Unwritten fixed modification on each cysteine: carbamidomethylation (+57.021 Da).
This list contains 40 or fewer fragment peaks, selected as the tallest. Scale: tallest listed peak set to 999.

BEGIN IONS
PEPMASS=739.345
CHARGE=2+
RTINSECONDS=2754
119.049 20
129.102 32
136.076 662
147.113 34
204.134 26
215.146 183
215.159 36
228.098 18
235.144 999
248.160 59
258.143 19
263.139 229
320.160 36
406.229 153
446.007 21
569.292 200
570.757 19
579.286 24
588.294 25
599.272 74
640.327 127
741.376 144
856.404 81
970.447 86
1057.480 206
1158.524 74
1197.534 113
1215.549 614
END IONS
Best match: YVGTSNDTAYGTTK
Confidence in the match: 0.99
Could also be: none
PTMs: none; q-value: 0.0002; Precursor neutral mass: 1476.675 Da
Peak assignments:
129.102: y(1)-H2O
136.076: immonium Y
147.113: y(1)
235.144: a(2)
248.160: y(2)
258.143: int. VGT
263.139: b(2)
320.160: b(3)
406.229: y(4)
569.292: y(5)
570.757: y(11)-H2O++
599.272: y(12)-H2O++
640.327: y(6)
741.376: y(7)
856.404: y(8)
970.447: y(9)
1057.480: y(10)
1158.524: y(11)
1197.534: y(12)-H2O
1215.549: y(12)

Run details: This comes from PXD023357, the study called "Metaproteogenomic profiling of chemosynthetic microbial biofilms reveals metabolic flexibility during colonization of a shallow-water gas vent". Sample conditions: organism: microbial mat metagenome (Epsilon- and Gammaproteobacteria); material: filamentous microbial biofilm; setting: shallow-water marine gas vent, about 3 m depth; extract: total protein, Laemmli buffer and urea, in-gel trypsin digest; method: label-free nanoLC-MS/MS, C18, Q Exactive HF, data-dependent acquisition. Digestion of the proteins employed trypsin.